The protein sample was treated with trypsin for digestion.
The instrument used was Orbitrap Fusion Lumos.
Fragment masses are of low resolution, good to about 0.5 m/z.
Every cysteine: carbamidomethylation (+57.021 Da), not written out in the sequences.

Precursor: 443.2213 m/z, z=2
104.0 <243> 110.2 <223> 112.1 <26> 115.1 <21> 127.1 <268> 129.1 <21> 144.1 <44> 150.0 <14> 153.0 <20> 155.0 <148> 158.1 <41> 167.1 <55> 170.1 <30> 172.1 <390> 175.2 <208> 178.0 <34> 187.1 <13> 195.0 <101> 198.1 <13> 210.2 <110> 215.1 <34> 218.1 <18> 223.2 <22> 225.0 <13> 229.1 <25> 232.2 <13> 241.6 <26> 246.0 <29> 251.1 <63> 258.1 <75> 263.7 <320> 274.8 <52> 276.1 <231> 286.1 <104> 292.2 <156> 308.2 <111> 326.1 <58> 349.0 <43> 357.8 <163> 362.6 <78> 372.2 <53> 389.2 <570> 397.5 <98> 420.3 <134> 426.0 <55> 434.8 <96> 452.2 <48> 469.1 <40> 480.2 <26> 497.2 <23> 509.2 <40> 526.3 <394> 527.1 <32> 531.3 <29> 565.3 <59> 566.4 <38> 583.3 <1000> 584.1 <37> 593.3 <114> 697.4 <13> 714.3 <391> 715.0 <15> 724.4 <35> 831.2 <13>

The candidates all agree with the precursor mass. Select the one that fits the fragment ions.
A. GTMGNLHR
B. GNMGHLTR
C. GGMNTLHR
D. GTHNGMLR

B, that is, GNMGHLTR. b and y ions matched to peaks: 1 for A, 11 for B, 5 for C and 1 for D.

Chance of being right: 0.99
Assignments: 104.0 is immonium M; 110.2 is immonium H; 144.1 is a2+; 155.0 is b2-NH3+; 158.1 is y1-NH3+; 172.1 is b2+; 175.2 is y1+; 258.1 is y2-H2O+; 263.7 is y4++; 276.1 is y2+; 286.1 is b3-NH3+; 292.2 is y5++; 357.8 is y6++; 372.2 is y3-NH3+; 389.2 is y3+; 480.2 is b5-NH3+; 497.2 is b5+; 509.2 is y4-NH3+; 526.3 is y4+; 527.1 is y4+ isotope; 565.3 is y5-H2O+; 583.3 is y5+; 593.3 is b6-NH3+; 697.4 is y6-NH3+; 714.3 is y6+